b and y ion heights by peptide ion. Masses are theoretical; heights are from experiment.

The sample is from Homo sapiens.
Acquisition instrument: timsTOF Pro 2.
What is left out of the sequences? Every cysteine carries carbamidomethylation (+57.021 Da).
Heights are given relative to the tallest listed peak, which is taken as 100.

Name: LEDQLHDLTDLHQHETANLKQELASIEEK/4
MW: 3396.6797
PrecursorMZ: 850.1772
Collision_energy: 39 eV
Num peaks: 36
243.134 31 b2
276.155 47 y2
405.198 29 y3
486.219 38 b4
518.282 60 y4
523.772 43 y9^2+
587.819 81 y10^2+
599.304 54 b5
605.314 80 y5
644.361 71 y11^2+
676.351 45 y6
715.849 26 b12^2+
736.362 12 b6
779.878 33 b13^2+
789.435 45 y7
848.408 42 b14^2+
851.389 24 b7
912.929 100 b15^2+
918.478 26 y8
920.476 39 y16^2+
963.453 69 b16^2+
964.473 59 b8
984.505 32 y17^2+
998.972 25 b17^2+
1046.536 49 y9
1053.035 29 y18^2+
1055.993 28 b18^2+
1065.521 14 b9
1112.535 29 b19^2+
1174.631 66 y10
1180.548 26 b10
1217.614 10 y21^2+
1305.133 32 b22^2+
1331.670 11 y23^2+
1430.691 24 b12
1642.805 24 y28^2+

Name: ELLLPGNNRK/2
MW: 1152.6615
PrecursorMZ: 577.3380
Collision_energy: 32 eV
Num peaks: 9
243.134 79 b2
356.218 7 b3
417.257 17 y3
531.300 18 y4
588.321 31 y5
685.374 100 y6
798.458 46 y7
911.542 41 y8
1024.626 14 y9

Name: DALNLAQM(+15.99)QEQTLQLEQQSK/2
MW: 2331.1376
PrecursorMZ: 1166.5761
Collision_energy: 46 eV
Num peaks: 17
362.203 100 y3
414.198 56 b4
490.262 81 y4
527.282 84 b5
598.320 16 b6
619.305 16 y5
726.378 34 b7
732.389 74 y6
860.447 79 y7
873.413 81 b8
973.531 16 y8
1074.579 60 y9
1258.573 74 b11
1331.680 24 y11
1459.739 39 y12
1600.764 34 b14
1606.774 18 y13

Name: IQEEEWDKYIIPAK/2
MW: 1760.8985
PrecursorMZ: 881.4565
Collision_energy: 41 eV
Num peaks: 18
242.150 100 b2
315.203 79 y3
371.193 28 b3
428.287 51 y4
500.235 24 b4
541.371 49 y5
629.278 65 b5
704.434 15 y6
832.529 12 y7
930.384 33 b7
1058.479 27 b8
1133.635 26 y9
1221.542 28 b9
1262.678 36 y10
1334.626 49 b10
1391.721 62 y11
1447.710 80 b11
1520.763 29 y12

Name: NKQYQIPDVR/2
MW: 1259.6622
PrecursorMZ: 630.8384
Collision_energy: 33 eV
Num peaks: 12
274.187 99 y2
371.204 30 b3
486.267 100 y4
534.267 48 b4
599.351 28 y5
662.326 16 b5
727.410 34 y6
775.410 40 b6
872.462 33 b7
890.473 41 y7
987.489 18 b8
1018.532 33 y8